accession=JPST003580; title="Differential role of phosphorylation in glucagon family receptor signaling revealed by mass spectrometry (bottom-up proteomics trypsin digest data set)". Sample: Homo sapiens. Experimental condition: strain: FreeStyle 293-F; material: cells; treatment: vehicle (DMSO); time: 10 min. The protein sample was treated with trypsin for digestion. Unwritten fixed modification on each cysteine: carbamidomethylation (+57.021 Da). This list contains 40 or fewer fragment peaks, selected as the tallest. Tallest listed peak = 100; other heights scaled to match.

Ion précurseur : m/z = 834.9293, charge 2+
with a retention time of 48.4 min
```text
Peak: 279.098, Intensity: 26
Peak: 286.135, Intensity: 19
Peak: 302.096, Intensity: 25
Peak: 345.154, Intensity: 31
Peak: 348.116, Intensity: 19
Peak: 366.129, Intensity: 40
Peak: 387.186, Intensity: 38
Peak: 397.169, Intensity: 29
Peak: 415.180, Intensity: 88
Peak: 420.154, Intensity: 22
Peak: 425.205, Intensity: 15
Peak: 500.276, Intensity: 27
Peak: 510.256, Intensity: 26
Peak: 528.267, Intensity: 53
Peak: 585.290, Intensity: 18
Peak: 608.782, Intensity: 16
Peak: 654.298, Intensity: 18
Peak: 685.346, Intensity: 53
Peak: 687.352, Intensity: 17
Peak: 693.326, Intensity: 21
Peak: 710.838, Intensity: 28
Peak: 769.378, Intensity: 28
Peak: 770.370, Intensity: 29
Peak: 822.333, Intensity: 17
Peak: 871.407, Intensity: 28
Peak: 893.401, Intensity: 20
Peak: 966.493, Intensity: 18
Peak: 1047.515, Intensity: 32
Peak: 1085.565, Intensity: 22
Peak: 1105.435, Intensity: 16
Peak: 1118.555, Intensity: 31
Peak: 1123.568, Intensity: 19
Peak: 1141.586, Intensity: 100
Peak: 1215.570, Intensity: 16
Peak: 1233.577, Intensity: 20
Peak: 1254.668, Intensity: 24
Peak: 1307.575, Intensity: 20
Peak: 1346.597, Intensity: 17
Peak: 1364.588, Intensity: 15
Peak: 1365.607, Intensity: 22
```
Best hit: LDGELGGQTLEHSTVL
Certainty: 99%
Other contenders: none
Theoretical neutral mass: 1667.8366 Da
Matched intensity: 57%
Cleavages seen: 8 of 15
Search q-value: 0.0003
Protein: Gamma-tubulin complex component 2 (TUBGCP2, Q9BSJ2)
Organism: Homo sapiens
Neutral mass: 1667.844 Da
Peak annotations: y11 at 1141.59 | b4 at 415.18 | b5 at 528.27 | y6 at 685.35 | a4 at 387.19 | b8 at 770.37 | b4-H2O at 397.17 | b15^2+ at 769.38 | b14-H2O^2+ at 710.84 | b9 at 871.41 | b5-H2O at 510.26 | DGE internal at 302.10 | y12 at 1254.67 | b12-NH3 at 1233.58 | y11-H2O at 1123.57 | b3 at 286.14 | b10-H2O at 966.49 | b6 at 585.29